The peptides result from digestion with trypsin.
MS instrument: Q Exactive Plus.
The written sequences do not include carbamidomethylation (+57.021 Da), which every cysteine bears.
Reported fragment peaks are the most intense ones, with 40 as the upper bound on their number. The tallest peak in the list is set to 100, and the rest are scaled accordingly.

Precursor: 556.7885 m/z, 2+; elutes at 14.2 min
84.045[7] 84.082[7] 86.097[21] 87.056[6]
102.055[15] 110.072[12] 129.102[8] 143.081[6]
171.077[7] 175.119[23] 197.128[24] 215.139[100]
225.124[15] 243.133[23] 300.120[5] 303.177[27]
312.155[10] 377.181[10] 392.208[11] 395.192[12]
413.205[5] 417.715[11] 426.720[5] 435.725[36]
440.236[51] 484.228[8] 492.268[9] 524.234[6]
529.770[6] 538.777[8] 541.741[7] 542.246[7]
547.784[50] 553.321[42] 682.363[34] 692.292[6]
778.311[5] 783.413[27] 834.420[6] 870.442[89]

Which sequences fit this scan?
1. ELSTEIHQR 0.99

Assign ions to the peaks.
y1: 175.119
y2: 303.177
y3: 440.236
y4: 553.321
y5: 682.363
y6: 783.413
y6++: 392.208
y7: 870.442
y7++: 435.725
y8++: 492.268
b2: 243.133
y7-H2O++: 426.720
b2-H2O: 225.124
b3-H2O: 312.155
b4-H2O: 413.205
b5-H2O: 542.246
a1: 102.055
a2: 215.139
p-H2O++: 547.784
imm E-H2O: 84.045
imm L/I: 86.097
imm H: 110.072